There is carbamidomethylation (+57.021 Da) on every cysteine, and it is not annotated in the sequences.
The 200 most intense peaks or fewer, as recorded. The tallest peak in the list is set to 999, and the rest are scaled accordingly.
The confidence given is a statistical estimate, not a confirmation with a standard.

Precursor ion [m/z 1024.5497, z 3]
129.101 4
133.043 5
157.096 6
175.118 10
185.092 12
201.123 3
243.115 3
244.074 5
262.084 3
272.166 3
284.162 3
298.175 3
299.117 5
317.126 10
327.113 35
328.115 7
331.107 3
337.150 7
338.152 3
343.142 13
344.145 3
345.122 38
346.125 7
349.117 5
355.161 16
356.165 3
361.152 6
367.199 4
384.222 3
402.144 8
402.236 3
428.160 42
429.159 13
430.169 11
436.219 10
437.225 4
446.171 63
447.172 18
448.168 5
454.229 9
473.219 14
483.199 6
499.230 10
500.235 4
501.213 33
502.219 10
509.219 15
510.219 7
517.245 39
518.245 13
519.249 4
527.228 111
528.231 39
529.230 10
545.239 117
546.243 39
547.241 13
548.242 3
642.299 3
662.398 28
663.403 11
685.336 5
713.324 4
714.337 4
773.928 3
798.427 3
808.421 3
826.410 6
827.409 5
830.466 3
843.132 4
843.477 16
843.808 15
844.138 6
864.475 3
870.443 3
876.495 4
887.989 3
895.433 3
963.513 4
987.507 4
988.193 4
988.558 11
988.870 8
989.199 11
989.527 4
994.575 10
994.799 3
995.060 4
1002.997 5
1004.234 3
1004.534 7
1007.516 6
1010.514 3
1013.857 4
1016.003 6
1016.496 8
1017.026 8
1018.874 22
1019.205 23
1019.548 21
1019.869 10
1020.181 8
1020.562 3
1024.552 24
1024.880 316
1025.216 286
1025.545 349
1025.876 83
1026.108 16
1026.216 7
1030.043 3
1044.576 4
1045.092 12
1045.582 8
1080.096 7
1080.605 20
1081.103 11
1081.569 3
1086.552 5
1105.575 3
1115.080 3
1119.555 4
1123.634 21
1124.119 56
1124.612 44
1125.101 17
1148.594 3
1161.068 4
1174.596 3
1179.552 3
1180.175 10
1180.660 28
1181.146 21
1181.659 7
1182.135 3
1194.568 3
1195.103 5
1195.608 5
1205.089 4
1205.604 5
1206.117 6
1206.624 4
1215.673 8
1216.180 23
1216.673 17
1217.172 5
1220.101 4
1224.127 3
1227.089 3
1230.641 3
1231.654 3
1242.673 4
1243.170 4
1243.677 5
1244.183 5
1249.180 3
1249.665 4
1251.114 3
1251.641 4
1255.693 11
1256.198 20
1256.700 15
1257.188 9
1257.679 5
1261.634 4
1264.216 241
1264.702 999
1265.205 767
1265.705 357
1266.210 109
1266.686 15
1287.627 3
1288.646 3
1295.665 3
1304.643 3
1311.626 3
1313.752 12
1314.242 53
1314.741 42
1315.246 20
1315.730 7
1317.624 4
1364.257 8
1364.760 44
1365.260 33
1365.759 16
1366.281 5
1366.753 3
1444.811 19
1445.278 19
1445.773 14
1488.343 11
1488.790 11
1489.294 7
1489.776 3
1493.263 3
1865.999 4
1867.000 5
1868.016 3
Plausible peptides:
1. PSCTVPALSATSQLLQLGRLNSDLQFVR - 90%
Modified residues: only the fixed ones; Theoretical neutral mass: 3070.6234 Da; Error: +1.3 ppm; Matched intensity: 20%; Backbone bonds with an ion: 11 of 27; Measured neutral mass: 3070.627 Da
Ions assigned: 133.043 is C(cam) immonium, 157.096 is a2, 175.118 is y1, 185.092 is b2, 298.175 is int(TVP), 317.126 is a3, 327.113 is b3-H2O, 328.115 is b3-H2O isotope, 331.107 is int(SCT-H2O), 343.142 is int(CTV-H2O), 344.145 is int(CTV-H2O) isotope, 345.122 is b3, 346.125 is b3 isotope, 349.117 is int(SCT), 361.152 is int(CTV), 428.160 is b4-H2O, 429.159 is b4-H2O isotope, 446.171 is b4, 447.172 is b4 isotope, 517.245 is a5, 518.245 is a5 isotope, 519.249 is a5 2nd isotope, 527.228 is b5-H2O, 528.231 is b5-H2O isotope, 529.230 is b5-H2O 2nd isotope, 545.239 is b5, 546.243 is b5 isotope, 642.299 is b6, 662.398 is y5, 663.403 is y5 isotope, 685.336 is a7, 713.324 is b7, 826.410 is b8, 827.409 is b8 isotope, 895.433 is b9-H2O, 1018.874 is prec-NH3+++, 1019.205 is prec-NH3+++ isotope, 1019.548 is prec-NH3+++ 2nd isotope, 1024.552 is prec+++, 1044.576 is y18++, 1080.096 is y19++, 1215.673 is y22++, 1255.693 is y23-NH3++, 1256.198 is y23-NH3++ isotope, 1256.700 is y23-NH3++ 2nd isotope, 1264.216 is y23++, 1313.752 is y24++, 1364.257 is y25++

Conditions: Experimental condition: run type: standard. The data were collected using HCD fragmentation. Sample: chemically synthesised peptides.